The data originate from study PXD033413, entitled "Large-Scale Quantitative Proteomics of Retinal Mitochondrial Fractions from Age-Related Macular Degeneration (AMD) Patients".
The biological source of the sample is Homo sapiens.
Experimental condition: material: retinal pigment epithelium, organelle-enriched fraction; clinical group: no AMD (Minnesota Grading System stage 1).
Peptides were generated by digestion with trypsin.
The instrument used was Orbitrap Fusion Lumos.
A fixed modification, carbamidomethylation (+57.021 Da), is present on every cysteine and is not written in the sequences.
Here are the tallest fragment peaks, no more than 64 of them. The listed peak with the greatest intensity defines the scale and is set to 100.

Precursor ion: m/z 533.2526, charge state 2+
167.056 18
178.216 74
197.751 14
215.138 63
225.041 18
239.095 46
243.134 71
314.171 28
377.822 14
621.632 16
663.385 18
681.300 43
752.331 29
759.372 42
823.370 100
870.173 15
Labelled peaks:
- 215.138: a2
- 243.134: b2
- 314.171: b3
- 681.300: y7
- 752.331: y8
- 759.372: y9-CH4SO
- 823.370: y9
Interpretation: IEAASM(+15.99)SGAGR [good]
Molecular formula: C41H72N14O17S
Monoisotopic mass: 1064.4921 Da
Mass error: -1.3 ppm
Matched intensity: 62%
Taxon: Homo sapiens
Order taken from the database: I1-E2, S5-R11